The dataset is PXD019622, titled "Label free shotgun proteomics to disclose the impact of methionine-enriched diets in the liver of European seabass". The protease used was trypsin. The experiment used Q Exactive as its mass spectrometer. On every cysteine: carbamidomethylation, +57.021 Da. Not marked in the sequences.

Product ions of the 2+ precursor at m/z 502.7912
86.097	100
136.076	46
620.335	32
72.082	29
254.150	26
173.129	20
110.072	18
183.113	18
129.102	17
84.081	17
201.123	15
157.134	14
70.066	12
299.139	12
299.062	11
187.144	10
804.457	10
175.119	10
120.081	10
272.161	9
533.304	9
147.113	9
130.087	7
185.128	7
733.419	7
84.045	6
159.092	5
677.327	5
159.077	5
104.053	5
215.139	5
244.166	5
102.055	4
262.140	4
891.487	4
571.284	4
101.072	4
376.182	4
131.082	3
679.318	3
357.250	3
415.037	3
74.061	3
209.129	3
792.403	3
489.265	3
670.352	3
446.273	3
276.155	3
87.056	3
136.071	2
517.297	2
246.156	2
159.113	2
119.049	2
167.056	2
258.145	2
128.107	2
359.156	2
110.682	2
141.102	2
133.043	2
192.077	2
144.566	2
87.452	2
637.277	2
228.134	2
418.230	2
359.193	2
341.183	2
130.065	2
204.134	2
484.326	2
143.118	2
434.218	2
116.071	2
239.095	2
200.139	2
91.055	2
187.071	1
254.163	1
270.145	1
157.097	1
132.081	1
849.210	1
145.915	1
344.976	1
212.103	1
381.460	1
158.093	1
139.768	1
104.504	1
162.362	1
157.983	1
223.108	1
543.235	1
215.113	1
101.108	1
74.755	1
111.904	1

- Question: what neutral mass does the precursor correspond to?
  A neutral mass of 1003.568 Da follows from (m/z − 1.00728) × 2.

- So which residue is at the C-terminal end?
  R = arginine.

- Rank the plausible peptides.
  - LSALSSSLAR: 0.99

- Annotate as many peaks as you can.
  175.119	y1
246.156	y2
446.273	y4
533.304	y5
620.335	y6
733.419	y7
804.457	y8
891.487	y9
201.123	b2
272.161	b3
158.093	y1-NH3
183.113	b2-H2O
254.150	b3-H2O
173.129	a2
244.166	a3
131.082	int. SA-CO
157.134	int. AL-CO
159.077	int. SA
185.128	int. AL
359.193	int. SALS
86.097	imm L/I